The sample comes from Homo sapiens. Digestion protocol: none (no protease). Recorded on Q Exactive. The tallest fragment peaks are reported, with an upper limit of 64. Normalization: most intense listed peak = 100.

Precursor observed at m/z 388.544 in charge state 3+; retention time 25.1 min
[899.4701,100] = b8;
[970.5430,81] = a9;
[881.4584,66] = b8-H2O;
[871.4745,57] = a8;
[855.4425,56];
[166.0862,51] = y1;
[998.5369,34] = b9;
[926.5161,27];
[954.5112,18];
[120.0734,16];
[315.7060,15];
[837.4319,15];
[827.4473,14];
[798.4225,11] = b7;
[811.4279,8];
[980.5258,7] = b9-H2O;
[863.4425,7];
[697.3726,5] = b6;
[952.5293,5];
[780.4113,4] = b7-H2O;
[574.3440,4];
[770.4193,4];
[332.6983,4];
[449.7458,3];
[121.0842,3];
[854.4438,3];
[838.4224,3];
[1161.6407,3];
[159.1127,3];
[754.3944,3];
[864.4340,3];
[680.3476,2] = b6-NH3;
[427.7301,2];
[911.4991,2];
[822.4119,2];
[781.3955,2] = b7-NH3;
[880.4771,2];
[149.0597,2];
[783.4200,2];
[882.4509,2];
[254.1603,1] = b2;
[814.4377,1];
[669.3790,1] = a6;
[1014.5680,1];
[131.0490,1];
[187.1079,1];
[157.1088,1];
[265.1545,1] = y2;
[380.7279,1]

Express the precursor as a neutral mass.
1162.610 Da [(m/z − 1.00728) × 3].

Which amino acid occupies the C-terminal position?
F = phenylalanine.

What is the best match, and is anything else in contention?
RPRTGETTVF, 0.99

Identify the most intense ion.
The peak at m/z 899.4701 comes from b8, that is, the first 8 residues (RPRTGETT), charge 1+.

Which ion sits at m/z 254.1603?
The ion b2 gives the peak at m/z 254.1603; it corresponds to the first 2 residues (RP), charge 1+.

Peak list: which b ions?
b2, b6, b7, b8 and b9.